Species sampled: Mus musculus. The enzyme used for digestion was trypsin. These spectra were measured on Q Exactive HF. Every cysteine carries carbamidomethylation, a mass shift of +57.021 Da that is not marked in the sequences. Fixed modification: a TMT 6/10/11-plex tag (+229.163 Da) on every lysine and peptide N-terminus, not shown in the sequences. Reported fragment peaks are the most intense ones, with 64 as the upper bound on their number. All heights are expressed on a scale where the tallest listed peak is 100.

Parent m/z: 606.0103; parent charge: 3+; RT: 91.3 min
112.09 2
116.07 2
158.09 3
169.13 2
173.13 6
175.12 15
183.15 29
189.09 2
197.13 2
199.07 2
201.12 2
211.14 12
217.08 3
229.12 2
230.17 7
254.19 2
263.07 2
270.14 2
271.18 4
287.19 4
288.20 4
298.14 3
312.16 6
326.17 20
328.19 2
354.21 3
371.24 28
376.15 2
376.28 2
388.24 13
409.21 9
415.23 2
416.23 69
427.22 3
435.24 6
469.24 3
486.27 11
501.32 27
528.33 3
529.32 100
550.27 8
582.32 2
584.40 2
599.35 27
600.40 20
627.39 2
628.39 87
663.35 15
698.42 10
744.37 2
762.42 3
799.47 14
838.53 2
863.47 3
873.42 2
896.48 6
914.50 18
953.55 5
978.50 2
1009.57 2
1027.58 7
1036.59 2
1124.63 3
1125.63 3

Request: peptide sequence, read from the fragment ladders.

The precursor's neutral mass is 1815.009 Da, given m/z 606.0103 and charge 3+.

In the y series, reading runs from the C-terminus and begins at water plus a proton (19.018):
y1 175.12: +156.10 = R
y2 288.20: +113.08 = L/I
y3 435.24: +147.04 = M(+15.99)
y4 550.27: +115.03 = D
y5 663.35: +113.08 = L/I
y6 762.42: +99.07 = V
y7 863.47: +101.05 = T
y8 978.50: +115.03 = D
MH+ exceeds the last y ion by 837.52, corresponding to a gap of unknown composition

b series, read from the N-terminus, beginning at a proton (1.007):
b1 287.19: +286.18 = G with the terminal +229.16
b2 416.23: +129.04 = E
b3 529.32: +113.09 = L/I
b4 628.39: +99.07 = V
b6 838.53: +210.14 = a gap, perhaps L/I + P
b7 953.55: +115.02 = D

So far the sequence reads GELV<gap 210.14>DTVLDM(+15.99)LR, with masses in place of the unread parts. L = Leu or Ile.

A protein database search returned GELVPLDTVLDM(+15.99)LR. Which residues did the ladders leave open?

210.14: PL, 210.137 by calculation
Its calculated mass is 1815.001 Da, and the precursor gives 1815.009.

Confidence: very high, 99%
Interpreted peaks: R-NH3 immonium = 112.09, y1-NH3 = 158.09, VP-CO internal = 169.13, TV-CO internal = 173.13, y1 = 175.12, PL-CO internal = 183.15, DT-CO internal = 189.09, VP internal = 197.13, DT-H2O internal = 199.07, TV internal = 201.12, PL internal = 211.14, DT internal = 217.08, LD internal = 229.12, intact tag = 230.17, DM(+15.99) internal = 263.07, y2-NH3 = 271.18, b1 = 287.19, y2 = 288.20, PLD internal = 326.17, VLD internal = 328.19, y3-CH4SO = 371.24, LDM(+15.99) internal = 376.15, a2 = 388.24, b2 = 416.23, PLDT internal = 427.22, y3 = 435.24, y4-CH4SO = 486.27, a3 = 501.32, b3 = 529.32, y4 = 550.27, y5-CH4SO = 599.35, a4 = 600.40, b4 = 628.39, y5 = 663.35, y6-CH4SO = 698.42, y6 = 762.42, y7-CH4SO = 799.47, b6 = 838.53, y7 = 863.47, y8-CH4SO = 914.50, b7 = 953.55, y8 = 978.50, y9-CH4SO = 1027.58, b8-H2O = 1036.59, y10-CH4SO = 1124.63, y10-CH4SO 13C = 1125.63